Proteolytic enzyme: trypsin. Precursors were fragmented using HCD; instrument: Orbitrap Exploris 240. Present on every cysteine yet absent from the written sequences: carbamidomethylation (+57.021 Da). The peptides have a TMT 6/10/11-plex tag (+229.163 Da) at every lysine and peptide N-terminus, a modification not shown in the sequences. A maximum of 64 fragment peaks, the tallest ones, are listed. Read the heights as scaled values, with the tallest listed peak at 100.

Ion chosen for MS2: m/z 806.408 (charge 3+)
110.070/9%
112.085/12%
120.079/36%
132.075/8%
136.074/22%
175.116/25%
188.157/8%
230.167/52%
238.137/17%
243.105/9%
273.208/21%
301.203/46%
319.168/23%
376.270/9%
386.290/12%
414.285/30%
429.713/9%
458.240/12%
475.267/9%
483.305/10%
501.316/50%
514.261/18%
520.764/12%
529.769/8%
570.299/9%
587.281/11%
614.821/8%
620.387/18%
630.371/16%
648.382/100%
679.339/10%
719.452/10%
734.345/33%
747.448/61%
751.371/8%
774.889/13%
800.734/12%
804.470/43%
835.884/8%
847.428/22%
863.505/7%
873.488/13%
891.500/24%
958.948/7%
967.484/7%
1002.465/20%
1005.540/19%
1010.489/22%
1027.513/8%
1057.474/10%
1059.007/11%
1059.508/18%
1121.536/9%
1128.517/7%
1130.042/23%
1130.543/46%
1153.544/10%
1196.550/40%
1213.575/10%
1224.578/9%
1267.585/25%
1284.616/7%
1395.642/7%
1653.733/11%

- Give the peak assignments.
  {"y1 +R": 175.116, "y3 +GS": 319.168, "y4 +R": 475.267, "y4(2+)": 238.137, "y6 +FE": 751.371, "y8 +YI": 1027.513, "y8(2+)": 514.261, "y10 +GE": 1213.575, "y11 +A": 1284.616, "y15(2+)": 835.884, "y17(2+) +FV": 958.948, "y18(2+) +S": 1002.465, "y19(2+) +I": 1059.007, "b1 +A": 301.203, "b2 +I": 414.285, "b3 +S": 501.316, "b4 +F": 648.382, "b5 +V": 747.448, "b6 +G": 804.470, "b7 +S": 891.500, "b8 +N": 1005.540, "y4-NH3": 458.240, "y5-NH3": 587.281, "y6-NH3": 734.345, "y7-NH3": 847.428, "y8-NH3": 1010.489, "y10-NH3": 1196.550, "y11-NH3": 1267.585, "y12-NH3": 1395.642, "y15-NH3": 1653.733, "b3-H2O": 483.305, "b4-H2O": 630.371, "b7-H2O": 873.488, "a1": 273.208, "a2": 386.290, "a4": 620.387, "a5": 719.452, "a7": 863.505, "p-NH3(3+)": 800.734, "internal-NQ": 243.105, "imm(R-NH3)": 112.085, "imm(F)": 120.079, "imm(Y)": 136.074, "cleaved tag": 230.167, "y19(2+) 13C": 1059.508}

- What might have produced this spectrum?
  AISFVGSNQAGEYIFERGSR (prob. 99%)